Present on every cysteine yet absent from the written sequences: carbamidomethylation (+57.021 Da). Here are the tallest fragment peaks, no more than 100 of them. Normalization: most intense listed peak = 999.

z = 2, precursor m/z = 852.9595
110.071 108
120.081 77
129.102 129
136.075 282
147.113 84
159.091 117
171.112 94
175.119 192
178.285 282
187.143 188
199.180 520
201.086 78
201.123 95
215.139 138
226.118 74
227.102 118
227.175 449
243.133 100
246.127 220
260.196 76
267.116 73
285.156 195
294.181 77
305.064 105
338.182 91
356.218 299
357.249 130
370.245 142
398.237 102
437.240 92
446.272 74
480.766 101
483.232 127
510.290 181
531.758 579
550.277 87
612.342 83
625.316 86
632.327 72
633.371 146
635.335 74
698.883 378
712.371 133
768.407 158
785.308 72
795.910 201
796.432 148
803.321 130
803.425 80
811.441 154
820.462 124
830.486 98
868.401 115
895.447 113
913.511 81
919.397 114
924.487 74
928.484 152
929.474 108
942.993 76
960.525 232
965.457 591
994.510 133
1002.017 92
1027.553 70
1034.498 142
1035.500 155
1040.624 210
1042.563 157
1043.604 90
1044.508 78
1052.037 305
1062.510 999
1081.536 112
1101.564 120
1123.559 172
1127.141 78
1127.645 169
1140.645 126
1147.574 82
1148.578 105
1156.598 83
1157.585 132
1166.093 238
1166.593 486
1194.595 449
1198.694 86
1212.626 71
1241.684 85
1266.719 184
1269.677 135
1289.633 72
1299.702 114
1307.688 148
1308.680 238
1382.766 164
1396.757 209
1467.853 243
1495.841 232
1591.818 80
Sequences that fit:
1) VANIIAEVAKNEFMR | probable
PTMs: none; Formula: C75H125N21O22S; Monoisotopic mass: 1703.9029 Da; Intensity explained: 11%; Backbone bonds with an ion: 9 of 14; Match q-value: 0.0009; Source protein: Rap1 GTPase-GDP dissociation stimulator 1 (RAP1GDS1, P52306); Location: 68-82; Species: Homo sapiens
Peak annotations:
m/z 1194.595: y10
m/z 285.156: b3
m/z 175.119: y1
m/z 1123.559: y9
m/z 1307.688: y11
m/z 370.245: a4
m/z 994.510: y8
m/z 895.447: y7
m/z 398.237: b4
m/z 171.112: b2
m/z 803.425: y14²⁺
m/z 120.081: imm F

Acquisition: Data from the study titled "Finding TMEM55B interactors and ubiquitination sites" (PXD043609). Organism(s): Homo sapiens. The study asks how the lysosomal protein TMEM55B coordinates cellular responses to oxidative stress. GFP-tagged TMEM55B (wild type or the PPXY-motif mutant P66A) was immunoprecipitated from U2OS cells treated with or without sodium arsenite, and the interactors and ubiquitination sites of TMEM55B were identified by mass spectrometry. Sample conditions: strain: U2OS; material: cells; genotype: overexpression of TMEM55B-GFP; extract: GFP immunoprecipitation, gel bands. Proteins were digested with trypsin. How were the spectra acquired? On Orbitrap Fusion Lumos, using HCD.